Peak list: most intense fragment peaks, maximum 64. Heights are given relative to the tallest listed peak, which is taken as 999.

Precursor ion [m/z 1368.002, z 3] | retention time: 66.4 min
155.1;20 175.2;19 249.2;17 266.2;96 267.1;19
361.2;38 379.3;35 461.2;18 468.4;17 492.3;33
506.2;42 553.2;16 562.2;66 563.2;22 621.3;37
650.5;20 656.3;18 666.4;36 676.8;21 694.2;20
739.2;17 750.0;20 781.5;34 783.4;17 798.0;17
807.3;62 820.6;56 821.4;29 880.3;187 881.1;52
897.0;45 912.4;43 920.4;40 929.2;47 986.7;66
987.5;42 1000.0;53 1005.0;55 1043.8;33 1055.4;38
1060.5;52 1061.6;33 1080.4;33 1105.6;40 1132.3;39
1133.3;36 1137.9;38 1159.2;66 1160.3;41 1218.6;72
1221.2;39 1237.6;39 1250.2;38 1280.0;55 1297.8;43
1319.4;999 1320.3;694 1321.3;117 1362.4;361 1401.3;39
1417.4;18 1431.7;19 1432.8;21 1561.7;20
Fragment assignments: b36+++ 1319.4, b2 266.2, y5 562.2, b17++ 986.7, y19-H2O++ 1000.0, b10-H2O 1060.5, b8 920.4, b3-H2O 361.2, b5 621.3, b3 379.3, b4 492.3, b10-H2O isotope 1061.6, y5 isotope 563.2, y4 461.2
Ranked matches: {"HQLLEADISAHEDRLKDLNSQADSLMTSSAFDTSQVK picked at isotope +1": 0.40}
Observed mass: 4100.984 Da (M+1 peak)

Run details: Biological source: Mus musculus. Recorded for this sample: strain: TX1072 female embryonic stem cell line or derived clone; material: embryonic stem cell nuclear extract; extract: anti-FLAG immunoprecipitation, on-bead digest. Proteolytic enzyme: trypsin. Instrument = Orbitrap Fusion; fragmentation = HCD. Fragments were measured at unit resolution, so match them within 0.5 m/z.